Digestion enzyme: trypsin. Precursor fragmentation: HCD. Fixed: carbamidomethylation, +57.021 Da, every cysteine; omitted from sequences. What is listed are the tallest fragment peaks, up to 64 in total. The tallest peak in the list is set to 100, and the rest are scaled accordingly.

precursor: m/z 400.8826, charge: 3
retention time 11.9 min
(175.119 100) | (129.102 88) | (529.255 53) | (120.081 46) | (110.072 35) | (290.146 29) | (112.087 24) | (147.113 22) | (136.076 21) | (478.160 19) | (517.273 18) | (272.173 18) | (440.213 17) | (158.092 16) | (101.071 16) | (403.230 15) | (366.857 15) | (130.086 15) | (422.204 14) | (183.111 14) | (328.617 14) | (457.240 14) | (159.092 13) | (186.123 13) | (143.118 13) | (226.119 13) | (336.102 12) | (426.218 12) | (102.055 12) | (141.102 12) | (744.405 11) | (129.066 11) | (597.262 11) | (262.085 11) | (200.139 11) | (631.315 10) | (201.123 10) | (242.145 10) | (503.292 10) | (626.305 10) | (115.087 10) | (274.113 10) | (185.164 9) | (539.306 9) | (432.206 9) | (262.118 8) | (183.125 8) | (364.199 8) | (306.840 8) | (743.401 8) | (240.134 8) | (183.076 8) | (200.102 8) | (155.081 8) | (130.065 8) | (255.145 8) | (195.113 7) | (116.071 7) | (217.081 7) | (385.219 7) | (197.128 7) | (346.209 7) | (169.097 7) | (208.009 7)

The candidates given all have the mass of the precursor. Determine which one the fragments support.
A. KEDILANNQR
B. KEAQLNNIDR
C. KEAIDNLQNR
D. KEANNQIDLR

Answer: B
Tally of matched b and y ions: 1 for A, 7 for B, 1 for C and 2 for D.

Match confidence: 99%
Peaks accounted for: 101.07: immonium Q, 102.06: immonium E, 112.09: immonium R-NH3, 158.09: y1-NH3, 175.12: y1, 240.13: b2-H2O, 290.15: y2, 385.22: y3-H2O, 403.23: y3, 440.21: b4-NH3, 457.24: b4, 517.27: y4, 631.32: y5, 744.41: y6